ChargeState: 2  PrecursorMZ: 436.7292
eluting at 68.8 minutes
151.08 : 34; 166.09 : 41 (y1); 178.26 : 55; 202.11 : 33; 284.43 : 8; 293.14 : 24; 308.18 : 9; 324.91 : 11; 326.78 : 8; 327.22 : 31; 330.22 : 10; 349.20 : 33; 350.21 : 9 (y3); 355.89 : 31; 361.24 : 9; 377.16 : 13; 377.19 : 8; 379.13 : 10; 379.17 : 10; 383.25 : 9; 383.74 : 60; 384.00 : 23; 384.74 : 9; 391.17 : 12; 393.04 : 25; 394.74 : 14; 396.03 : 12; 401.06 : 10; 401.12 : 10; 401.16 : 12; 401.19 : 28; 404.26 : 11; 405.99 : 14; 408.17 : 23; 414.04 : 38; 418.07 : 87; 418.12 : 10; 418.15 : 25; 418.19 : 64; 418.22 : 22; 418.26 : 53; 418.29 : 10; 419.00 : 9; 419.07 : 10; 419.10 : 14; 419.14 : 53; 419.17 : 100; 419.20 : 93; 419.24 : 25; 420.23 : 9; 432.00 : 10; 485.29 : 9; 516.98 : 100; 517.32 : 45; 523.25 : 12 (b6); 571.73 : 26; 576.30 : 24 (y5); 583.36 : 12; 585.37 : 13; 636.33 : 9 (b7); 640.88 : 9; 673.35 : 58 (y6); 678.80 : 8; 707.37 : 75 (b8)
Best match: GAAPPELAF
Reliability: 90%
Formula: C41H61N9O12
Monoisotopic mass: 871.4440 Da
Bond coverage: 5 of 8
Source protein: Zinc finger CCHC domain-containing protein 24 (ZCCHC24, Q8N2G6)
Organism: Homo sapiens
Neutral mass: 871.444 Da

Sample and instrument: Sample organism: Homo sapiens. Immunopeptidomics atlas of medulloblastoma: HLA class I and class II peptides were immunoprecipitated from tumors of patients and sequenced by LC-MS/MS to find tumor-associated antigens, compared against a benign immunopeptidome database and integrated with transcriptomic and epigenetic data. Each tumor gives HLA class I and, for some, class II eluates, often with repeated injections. Enzyme: none (no digestion step). Acquired on Orbitrap Fusion Lumos with CID.